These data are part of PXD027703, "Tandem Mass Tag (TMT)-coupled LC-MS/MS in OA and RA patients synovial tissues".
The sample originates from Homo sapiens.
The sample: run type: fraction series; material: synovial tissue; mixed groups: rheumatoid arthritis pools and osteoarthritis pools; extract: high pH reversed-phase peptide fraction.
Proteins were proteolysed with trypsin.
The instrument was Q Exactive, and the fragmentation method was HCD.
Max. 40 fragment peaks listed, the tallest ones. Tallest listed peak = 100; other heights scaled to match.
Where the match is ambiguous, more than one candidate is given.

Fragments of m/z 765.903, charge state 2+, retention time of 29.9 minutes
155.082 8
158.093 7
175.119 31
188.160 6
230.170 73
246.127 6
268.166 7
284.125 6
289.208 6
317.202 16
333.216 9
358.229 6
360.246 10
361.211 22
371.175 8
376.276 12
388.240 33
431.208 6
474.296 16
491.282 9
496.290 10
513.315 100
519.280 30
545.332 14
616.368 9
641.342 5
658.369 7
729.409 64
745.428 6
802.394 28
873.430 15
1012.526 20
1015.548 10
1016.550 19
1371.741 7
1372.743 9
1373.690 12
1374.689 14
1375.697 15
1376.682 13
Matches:
1. (+229.16)-SAMPADAPLC(+57.02)LR (secure, 99%)
Mods: a TMT 6/10/11-plex tag on the N-terminus and carbamidomethylation on C10; Formula: C62[13C]4H112N17[15N]O19S2; Monoisotopic mass: 1529.7897 Da; Explained intensity: 53%; Cleavages seen: 6 of 11; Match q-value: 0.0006; Precursor neutral mass: 1529.791 Da
Ion assignments:
158.093  y1-NH3
175.119  y1
230.170  intact tag
284.125  int(PAD)
289.208  a1
317.202  b1
360.246  a2
371.175  int(PLC(+57.02))
388.240  b2
431.208  y3-NH3
491.282  a3
519.280  b3
641.342  y5-NH3
658.369  y5
729.409  y6
802.394  b6
873.430  b7
1012.526  y9
Apparently also in the isolation window: (+229.16)-MLAAQGVDPGLAR (2+, m/z 764.43): b2 474.296, y5 513.315, b3 545.332, b4 616.368, b8 1015.548